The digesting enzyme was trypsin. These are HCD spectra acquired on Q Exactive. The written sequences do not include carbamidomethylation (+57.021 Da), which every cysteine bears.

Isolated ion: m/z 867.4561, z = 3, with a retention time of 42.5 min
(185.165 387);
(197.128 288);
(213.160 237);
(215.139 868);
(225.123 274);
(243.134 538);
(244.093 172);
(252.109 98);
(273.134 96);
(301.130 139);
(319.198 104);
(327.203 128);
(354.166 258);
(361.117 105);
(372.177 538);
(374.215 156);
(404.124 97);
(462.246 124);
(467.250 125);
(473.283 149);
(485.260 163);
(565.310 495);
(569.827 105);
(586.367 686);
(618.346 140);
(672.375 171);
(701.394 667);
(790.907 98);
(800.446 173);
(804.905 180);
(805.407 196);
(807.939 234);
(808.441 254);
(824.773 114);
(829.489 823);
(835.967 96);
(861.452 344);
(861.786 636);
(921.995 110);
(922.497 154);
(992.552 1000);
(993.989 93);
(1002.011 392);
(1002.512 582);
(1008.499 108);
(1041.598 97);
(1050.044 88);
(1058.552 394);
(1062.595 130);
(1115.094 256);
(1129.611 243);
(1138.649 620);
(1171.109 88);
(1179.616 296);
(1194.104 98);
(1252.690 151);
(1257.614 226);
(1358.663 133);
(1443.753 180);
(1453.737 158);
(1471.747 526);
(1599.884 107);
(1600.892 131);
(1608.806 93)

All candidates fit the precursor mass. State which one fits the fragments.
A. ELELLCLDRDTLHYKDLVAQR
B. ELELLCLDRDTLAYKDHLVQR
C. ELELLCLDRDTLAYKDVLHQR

Best fit: A
Per candidate, the matched b and y ions number 23 for A, 15 for B and 15 for C.

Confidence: firm
Interpreted peaks: y8 992.552 | a2 215.139 | y7 829.489 | y5 586.367 | y6 701.394 | precursor-NH3+++ 861.786 | y16++ isotope 1002.512 | b2 243.134 | b3 372.177 | b12 1471.747 | y9++ 565.310 | y17++ 1058.552 | y16++ 1002.011 | int. LV-CO 185.165 | precursor-H2O+++ 861.452 | y19++ 1179.616 | b2-H2O 225.123 | b3-H2O 354.166 | y18++ 1115.094 | y13++ isotope 808.441 | y9 1129.611 | int. LV 213.160 | y13++ 807.939 | b10 1257.614 | b13++ isotope 805.407 | b13++ 804.905 | a12 1443.753 | y11++ 672.375 | b4 485.260 | b12-H2O 1453.737 | y3 374.215 | y15++ isotope 922.497 | y4 473.283 | int. HY 301.130 | b11 1358.663 | b4-H2O 467.250 | y15++ 921.995 | int. HY-CO 273.134 | b13 1608.806 | y17-NH3++ 1050.044 | y19-NH3++ 1171.109